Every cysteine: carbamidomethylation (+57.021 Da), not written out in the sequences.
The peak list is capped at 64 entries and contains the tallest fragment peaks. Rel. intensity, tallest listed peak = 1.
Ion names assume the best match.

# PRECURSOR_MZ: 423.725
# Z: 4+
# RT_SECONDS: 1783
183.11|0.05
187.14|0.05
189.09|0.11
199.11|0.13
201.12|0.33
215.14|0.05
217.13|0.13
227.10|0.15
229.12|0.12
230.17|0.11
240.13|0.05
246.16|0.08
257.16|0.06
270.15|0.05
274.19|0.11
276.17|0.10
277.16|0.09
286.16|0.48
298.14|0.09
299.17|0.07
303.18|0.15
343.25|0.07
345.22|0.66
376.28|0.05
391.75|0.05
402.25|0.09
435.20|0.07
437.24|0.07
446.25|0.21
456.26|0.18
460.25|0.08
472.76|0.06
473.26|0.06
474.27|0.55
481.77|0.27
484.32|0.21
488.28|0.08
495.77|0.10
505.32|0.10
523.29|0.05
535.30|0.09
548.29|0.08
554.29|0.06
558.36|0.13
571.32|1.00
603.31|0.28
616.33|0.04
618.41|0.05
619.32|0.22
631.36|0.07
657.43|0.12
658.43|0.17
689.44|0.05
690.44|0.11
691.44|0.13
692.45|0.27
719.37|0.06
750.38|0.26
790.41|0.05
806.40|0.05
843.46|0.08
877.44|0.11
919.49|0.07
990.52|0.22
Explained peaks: 274.19 [y(2) +VR], 345.22 [y(3) +A], 474.27 [y(4) +E], 571.32 [y(5) +P], 286.16 [y(5)^2+], 276.17 [b(2) +FK], 719.37 [b(6)], 806.40 [b(7) +S], 919.49 [b(8) +L], 460.25 [b(8)^2+], 990.52 [b(9) +A], 495.77 [b(9)^2+], 257.16 [y(2)-17], 456.26 [y(4)-18], 554.29 [y(5)-17], 277.16 [y(5)-18^2+], 750.38 [b(14)-18^2+], 183.11 [internal SL-18], 199.11 [internal PE-28], 201.12 [internal SL], 227.10 [internal PE], 298.14 [internal PEA]
Interpretation: FKEKADSLAMPEAVR (prob. 99%)
Calculated mass: 1690.8712 Da; Matched intensity: 52%; Species: Chaetomium thermophilum; Neutral mass: 1690.871 Da; Residues the ladder does not order: F1-K2, E3-D6, V14-R15

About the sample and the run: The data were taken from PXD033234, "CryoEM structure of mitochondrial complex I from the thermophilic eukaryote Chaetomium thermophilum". The sample was prepared from Thermochaetoides thermophila. Purified complex I reduced with TCEP, alkylated with IAA, digested on S-Trap, C18 desalted; nanoLC on 50 cm C18 column, 45 min gradient, Orbitrap Fusion Lumos data-dependent HCD. Sample details: material: purified mitochondrial complex I. Proteolysis was carried out with trypsin. Instrument used: Orbitrap Fusion Lumos. Fragmentation used: HCD.